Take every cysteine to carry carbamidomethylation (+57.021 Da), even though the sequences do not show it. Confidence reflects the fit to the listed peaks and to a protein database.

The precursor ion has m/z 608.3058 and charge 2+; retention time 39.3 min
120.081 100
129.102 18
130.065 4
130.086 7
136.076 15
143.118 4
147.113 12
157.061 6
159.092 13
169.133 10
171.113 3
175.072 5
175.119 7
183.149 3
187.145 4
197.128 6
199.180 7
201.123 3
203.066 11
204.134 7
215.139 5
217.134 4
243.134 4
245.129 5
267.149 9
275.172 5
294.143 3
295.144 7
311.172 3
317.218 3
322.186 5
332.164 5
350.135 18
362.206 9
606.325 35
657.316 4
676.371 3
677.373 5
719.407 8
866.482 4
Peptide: SDFFIPFSAGK [99%]
Explained intensity: 70%; Bond coverage: 8 of 10; Observed mass: 1214.597 Da; Stretches of unproven order: S1-D2, P6-F7
Fragment matches: 120.081: imm(F), 606.325: y6, 129.102: y1-H2O, 350.135: b3, 147.113: y1, 203.066: b2, 362.206: y4, 267.149: internal FF-CO, 719.407: y7, 130.086: y1-NH3, 295.144: internal FF, 204.134: y2, 175.072: a2, 275.172: y3, 245.129: internal PF, 332.164: internal PFS, 217.134: internal PF-CO, 866.482: y8

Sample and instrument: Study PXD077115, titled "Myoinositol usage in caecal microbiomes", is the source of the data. The origin of the sample is Gallus gallus. Culture cell pellets washed in PBS, lysed in SDS buffer, SDS-PAGE with in-gel trypsin digestion, C18 stage-tip cleanup; label-free LC-MS/MS on Orbitrap; protein-SIP analysis with Sipros4. Sample conditions: material: enrichment culture cell pellet from caecal digesta; treatment: 13C-labelled myo-inositol, 1 mM; dose: 1 mM; time: 8 hour incubation; medium: anaerobic minimal medium, 39 °C. Peptides were produced with trypsin as the protease. Note that the data were acquired on Q Exactive HF with HCD fragmentation.